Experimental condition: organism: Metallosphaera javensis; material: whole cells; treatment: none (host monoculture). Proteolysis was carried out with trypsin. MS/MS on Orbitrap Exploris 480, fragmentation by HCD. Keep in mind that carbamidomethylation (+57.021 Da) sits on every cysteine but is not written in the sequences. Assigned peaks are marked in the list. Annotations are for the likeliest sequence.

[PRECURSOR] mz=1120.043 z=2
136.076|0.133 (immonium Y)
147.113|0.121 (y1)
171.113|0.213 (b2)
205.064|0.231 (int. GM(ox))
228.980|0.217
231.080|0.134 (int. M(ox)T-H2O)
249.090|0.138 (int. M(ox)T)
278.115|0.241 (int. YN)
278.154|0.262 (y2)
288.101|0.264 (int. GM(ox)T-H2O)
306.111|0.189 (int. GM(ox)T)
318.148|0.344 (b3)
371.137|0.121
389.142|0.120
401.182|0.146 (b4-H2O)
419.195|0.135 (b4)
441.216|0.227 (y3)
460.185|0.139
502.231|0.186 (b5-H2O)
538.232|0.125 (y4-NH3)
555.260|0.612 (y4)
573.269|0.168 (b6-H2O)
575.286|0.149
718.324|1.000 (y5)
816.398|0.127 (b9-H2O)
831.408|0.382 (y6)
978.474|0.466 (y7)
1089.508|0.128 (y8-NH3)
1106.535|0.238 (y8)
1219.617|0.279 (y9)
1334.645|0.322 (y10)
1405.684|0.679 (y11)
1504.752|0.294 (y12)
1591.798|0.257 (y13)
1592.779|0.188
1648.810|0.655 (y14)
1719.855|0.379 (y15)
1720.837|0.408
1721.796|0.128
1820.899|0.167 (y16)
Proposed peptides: {"IGM(ox)TTAGSVADLQFIYNYMK": "99%"}
Modifications: oxidation on M3
Formula: C100H155N23O31S2
Calculated mass: 2238.0701 Da
Bonds covered: 18 of 19
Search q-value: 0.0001